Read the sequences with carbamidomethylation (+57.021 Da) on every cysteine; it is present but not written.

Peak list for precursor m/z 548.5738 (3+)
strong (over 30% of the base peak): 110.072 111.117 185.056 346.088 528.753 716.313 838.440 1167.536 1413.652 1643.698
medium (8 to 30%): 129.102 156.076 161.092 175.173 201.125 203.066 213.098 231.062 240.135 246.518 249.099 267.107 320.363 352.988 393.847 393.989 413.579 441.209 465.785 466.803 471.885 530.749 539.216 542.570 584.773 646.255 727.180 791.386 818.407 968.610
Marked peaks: {"y(2) +HG": 213.098, "y(4) +LD": 441.209, "y(8)": 791.386, "y(10)^2 +HQ": 528.753, "y(13) +DLE": 1413.652, "b(2) +DD": 231.062, "b(3) +D": 346.088, "b(13)^2": 716.313, "y(11)-H2O": 1167.536, "a(2)": 203.066, "precursor-H2O^3": 542.570, "precursor": 1643.698, "internal EH-H2O": 249.099, "internal EH": 267.107, "H immonium": 110.072}
Sequences that fit:
  DDDLEHQGGHVLDHG [highly likely, 90%]
Formula: C67H98N22O27 | Calculated mass: 1642.6972 Da | Share of listed intensity explained: 56% | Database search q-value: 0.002 | Source protein: Kininogen-1 (KNG1, P01042) | Species: Homo sapiens | Residues the ladder does not order: L4-E5, H6-Q7, G8-V11, L12-D13, H14-G15

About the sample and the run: Derived from Homo sapiens. Serum extracted with two acetonitrile-based methods (low molecular weight proteomics with trypsin digestion; endogenous peptidomics); untargeted LC-MS/MS on Q Exactive, label free, analysed with PEAKS. These peptides were analyzed without prior protease digestion. The peptides were measured on Q Exactive.